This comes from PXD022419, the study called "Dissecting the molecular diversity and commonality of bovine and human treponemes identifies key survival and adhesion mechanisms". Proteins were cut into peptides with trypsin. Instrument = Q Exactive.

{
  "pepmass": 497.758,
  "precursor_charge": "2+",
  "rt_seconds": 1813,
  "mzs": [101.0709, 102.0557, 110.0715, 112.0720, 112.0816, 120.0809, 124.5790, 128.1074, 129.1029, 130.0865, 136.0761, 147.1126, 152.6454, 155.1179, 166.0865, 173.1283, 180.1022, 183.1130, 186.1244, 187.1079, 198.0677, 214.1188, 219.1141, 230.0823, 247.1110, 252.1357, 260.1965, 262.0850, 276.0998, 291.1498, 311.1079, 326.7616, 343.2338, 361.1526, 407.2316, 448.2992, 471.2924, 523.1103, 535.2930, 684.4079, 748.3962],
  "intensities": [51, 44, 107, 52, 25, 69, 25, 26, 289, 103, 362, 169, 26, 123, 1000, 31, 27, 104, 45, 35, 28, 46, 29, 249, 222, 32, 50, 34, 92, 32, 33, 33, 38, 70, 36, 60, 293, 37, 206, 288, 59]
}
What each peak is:
471.2924 y5-CH4SO
129.1029 y1-H2O
684.4079 y7-CH4SO
247.1110 b2
535.2930 y5
147.1126 y1
183.1130 b2-CH4SO
130.0865 y1-NH3
276.0998 internal-GAM(ox)
361.1526 b3
748.3962 y7
260.1965 y2
343.2338 y3-CH4SO
407.2316 y3
219.1141 a2
Assignment: VM(ox)NVGAM(ox)IK [confident, 99%]
Modifications: oxidation on M2 and oxidation on M7; Elemental formula: C41H75N11O13S2; Monoisotopic mass: 993.4987 Da; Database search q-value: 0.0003; Observed mass: 993.501 Da